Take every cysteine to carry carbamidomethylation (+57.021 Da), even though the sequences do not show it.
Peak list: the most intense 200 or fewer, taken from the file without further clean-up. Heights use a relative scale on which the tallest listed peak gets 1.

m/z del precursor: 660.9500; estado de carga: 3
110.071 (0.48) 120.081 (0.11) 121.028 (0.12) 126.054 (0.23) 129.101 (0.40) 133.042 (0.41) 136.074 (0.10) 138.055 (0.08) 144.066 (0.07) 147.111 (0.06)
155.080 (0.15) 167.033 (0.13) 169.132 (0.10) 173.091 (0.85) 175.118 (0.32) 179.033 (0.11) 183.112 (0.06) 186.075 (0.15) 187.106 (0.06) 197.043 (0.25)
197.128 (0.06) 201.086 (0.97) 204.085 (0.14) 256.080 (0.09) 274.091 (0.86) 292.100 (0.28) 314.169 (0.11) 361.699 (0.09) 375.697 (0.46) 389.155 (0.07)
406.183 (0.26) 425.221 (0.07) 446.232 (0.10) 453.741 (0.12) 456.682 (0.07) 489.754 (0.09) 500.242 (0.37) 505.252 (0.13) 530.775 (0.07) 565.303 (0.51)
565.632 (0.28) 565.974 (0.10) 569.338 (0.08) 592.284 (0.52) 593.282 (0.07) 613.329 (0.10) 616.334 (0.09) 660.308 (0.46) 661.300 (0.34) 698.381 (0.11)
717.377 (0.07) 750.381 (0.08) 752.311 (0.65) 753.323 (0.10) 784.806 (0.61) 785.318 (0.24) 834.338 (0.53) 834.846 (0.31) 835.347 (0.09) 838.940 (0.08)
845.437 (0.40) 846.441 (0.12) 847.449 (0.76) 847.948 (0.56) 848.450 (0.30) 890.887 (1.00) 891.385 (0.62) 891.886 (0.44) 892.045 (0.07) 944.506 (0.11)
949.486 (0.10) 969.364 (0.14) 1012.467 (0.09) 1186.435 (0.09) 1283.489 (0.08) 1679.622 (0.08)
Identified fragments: y1 +R at 175.118; y3 +CA at 406.183; y4 +V at 505.252; y5 +S at 592.284; y6 +C at 752.311; y7++ +C at 456.682; y8 +G at 969.364; y10 +GC at 1186.435; y11 +P at 1283.489; y13++ +RE at 784.806; y14++ +V at 834.338; y15++ +L at 890.887; b2 +AE at 201.086; b3 +L at 314.169; b5 +VR at 569.338; b6 +E at 698.381; b9 +PGC at 1012.467; y3-NH3 at 389.155; a2 at 173.091; int. PG at 155.080; int. SV at 187.106; C(cam) immonium at 133.042; y5 isotope at 593.282; y14++ isotope at 834.846; y14++ 2nd isotope at 835.347; y15++ isotope at 891.385; y15++ 2nd isotope at 891.886
Shortlist:
- AELVREPGCGCCSVCAR (probable)
Molecular formula: C76H129N27O27S4 | Mass error: -7.7 ppm | Explained intensity: 46% | Backbone bonds with an ion: 13 of 16

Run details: Sampled organism(s): Homo sapiens. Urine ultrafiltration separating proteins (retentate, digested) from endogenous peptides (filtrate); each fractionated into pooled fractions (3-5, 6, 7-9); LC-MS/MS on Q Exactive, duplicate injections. Experimental condition: material: urine; clinical group: healthy; extract: protein fraction (ultrafiltration retentate, digested); fraction: fraction 6; method: LC-MS/MS, Q Exactive. The fragments were produced by HCD.